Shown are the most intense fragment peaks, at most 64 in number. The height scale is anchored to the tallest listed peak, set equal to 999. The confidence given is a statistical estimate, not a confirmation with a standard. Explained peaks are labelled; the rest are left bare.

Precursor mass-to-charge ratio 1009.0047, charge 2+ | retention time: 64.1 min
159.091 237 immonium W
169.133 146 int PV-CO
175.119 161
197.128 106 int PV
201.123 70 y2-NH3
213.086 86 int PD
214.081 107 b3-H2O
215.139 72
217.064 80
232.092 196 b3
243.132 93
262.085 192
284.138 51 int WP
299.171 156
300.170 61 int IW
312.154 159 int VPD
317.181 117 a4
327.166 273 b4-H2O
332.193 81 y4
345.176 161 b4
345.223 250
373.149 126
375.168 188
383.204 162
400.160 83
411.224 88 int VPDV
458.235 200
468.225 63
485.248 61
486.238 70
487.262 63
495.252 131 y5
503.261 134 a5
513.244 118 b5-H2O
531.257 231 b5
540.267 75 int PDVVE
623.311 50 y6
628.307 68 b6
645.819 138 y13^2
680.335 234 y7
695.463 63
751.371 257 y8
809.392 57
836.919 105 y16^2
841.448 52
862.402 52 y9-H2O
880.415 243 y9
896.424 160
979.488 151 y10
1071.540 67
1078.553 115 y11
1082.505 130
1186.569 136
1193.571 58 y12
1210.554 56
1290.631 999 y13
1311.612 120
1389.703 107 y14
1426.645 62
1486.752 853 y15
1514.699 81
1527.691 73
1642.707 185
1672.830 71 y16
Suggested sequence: SGSIWPVPDVVEAGQYGGAK 99%
Mods: none
Elemental formula: C91H137N23O29
Error: -0.2 ppm
Backbone bonds with an ion: 14 of 19
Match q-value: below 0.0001
From protein: Uncharacterized protein (PHATR_43939, B5Y4U4)
Position in protein: 214-233
Organism: Phaeodactylum tricornutum
Order taken from the database: S1-S3, G17-K20
Probable second peptide in the scan: M(ox)NIDTDTQWSYWDGLR, 2+, precursor 1008.94. Ions: y1 175.119, b2 262.085, y3 345.223, b3 375.168, y6 809.392, y7 896.424, y8 1082.505, y10 1311.612, y11 1426.645, y12 1527.691, y13 1642.707

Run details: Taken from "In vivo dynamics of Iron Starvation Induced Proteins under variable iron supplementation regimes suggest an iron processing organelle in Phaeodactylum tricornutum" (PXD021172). The sample comes from Phaeodactylum tricornutum. Conditions of this sample: material: cells. Proteins were proteolysed with trypsin. Measured on Q Exactive Plus.